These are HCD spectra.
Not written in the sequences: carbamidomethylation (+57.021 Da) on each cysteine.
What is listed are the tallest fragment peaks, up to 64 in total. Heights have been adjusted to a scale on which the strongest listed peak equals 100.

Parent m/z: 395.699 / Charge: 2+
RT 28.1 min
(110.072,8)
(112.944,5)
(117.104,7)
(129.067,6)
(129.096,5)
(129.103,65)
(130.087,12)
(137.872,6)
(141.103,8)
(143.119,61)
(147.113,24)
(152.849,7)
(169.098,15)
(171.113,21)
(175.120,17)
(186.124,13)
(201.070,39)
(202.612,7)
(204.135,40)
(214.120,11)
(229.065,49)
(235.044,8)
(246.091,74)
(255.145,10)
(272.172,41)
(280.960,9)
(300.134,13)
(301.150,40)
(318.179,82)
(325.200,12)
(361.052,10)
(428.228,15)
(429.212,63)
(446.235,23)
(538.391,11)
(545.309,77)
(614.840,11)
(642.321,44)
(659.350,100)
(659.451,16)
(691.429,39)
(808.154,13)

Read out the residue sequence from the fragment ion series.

Precursor (2+) at m/z 395.699: neutral mass 789.383 Da.

Starting from water plus a proton (19.018), the y series reads from the C-terminus:
y1 147.113: +128.095 = K
y2 204.135: +57.022 = G
y3 318.179: +114.044 = N
y4 446.235: +128.056 = Q
y5 545.309: +99.074 = V
y6 659.350: +114.041 = N
Gap from the last y ion to MH+: 131.04 = M

For the matched peptide, MNVQNGK, the calculated mass is 789.380 Da.

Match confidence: almost certain, 99%
Peak assignments: 129.103 is y1-H2O, 130.087 is y1-NH3, 147.113 is y1, 186.124 is y2-H2O, 204.135 is y2, 214.120 is internal NV, 229.065 is b2-NH3, 246.091 is b2, 300.134 is internal QNG, 301.150 is y3-NH3, 318.179 is y3, 428.228 is y4-H2O, 429.212 is y4-NH3, 446.235 is y4, 545.309 is y5, 642.321 is y6-NH3, 659.350 is y6